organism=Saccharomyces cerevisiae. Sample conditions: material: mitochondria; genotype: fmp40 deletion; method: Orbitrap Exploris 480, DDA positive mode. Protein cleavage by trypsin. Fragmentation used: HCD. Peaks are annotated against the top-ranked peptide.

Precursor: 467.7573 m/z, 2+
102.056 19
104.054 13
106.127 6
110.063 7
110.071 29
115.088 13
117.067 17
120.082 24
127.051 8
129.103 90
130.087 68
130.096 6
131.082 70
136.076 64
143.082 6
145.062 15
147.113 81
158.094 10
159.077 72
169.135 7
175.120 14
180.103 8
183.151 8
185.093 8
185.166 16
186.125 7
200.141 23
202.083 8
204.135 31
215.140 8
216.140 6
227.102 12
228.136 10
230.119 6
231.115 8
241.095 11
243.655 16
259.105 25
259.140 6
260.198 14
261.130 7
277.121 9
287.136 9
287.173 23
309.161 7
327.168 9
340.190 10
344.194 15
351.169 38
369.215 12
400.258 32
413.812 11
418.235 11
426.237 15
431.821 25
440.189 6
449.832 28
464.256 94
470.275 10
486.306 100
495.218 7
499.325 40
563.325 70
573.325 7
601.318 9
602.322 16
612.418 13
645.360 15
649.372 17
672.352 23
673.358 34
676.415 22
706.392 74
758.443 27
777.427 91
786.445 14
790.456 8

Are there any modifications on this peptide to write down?
Yes, the peptide carries oxidation on M7.

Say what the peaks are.
147.113 is y1 +K; 204.135 is y2 +G; 351.169 is y3 +M(ox); 464.256 is y4 +L; 563.325 is y5 +V; 676.415 is y6 +L; 790.456 is y7 +N; 145.062 is b2 +GS; 259.105 is b3 +N; 129.103 is y1-H2O; 130.087 is y1-NH3; 186.125 is y2-H2O; 287.173 is y3-CH4SO; 400.258 is y4-CH4SO; 499.325 is y5-CH4SO; 127.051 is b2-H2O; 241.095 is b3-H2O; 117.067 is a2; 104.054 is imm M

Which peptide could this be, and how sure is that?
GSNLVLM(ox)GK (99%)
Probably co-isolated: SAAGYPLTR/2 at m/z 468.25, with 159.077 is b2; 175.120 is y1; 287.136 is b4; 486.306 is y4; 649.372 is y5; 706.392 is y6; 777.427 is y7